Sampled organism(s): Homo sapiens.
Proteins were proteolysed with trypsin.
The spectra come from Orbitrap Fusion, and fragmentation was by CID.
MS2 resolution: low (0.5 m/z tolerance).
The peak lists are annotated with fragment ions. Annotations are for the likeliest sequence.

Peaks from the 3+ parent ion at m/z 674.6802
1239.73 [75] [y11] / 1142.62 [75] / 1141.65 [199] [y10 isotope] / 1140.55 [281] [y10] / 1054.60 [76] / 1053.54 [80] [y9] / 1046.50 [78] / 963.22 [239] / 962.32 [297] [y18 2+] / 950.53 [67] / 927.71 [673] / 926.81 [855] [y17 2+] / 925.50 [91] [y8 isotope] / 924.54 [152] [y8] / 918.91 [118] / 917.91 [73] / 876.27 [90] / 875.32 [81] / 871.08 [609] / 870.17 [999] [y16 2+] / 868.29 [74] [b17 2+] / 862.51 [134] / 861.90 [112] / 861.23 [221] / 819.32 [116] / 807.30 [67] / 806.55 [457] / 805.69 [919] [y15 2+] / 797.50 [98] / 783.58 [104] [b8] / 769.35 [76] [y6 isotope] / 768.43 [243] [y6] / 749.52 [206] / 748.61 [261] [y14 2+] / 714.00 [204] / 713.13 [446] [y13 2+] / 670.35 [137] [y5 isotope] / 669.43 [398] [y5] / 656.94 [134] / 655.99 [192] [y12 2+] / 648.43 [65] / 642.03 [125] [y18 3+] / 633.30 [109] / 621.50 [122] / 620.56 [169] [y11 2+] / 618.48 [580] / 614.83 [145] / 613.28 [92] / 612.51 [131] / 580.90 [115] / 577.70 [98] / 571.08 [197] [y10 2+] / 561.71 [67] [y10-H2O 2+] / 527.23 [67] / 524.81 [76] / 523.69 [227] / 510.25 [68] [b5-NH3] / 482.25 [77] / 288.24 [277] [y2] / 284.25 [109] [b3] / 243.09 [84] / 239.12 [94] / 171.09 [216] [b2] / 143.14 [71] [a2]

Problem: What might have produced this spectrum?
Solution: VALENANAVSEGVVHEDLR
ID confidence: 99%
Other contenders: none in contention

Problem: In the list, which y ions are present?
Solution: y2, y5, y6, y8, y9, y10, y11, y12, y13, y14, y15, y16, y17 and y18.

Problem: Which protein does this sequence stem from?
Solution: Nucleolar protein 56 (NOP56, O00567), residues 59 to 77.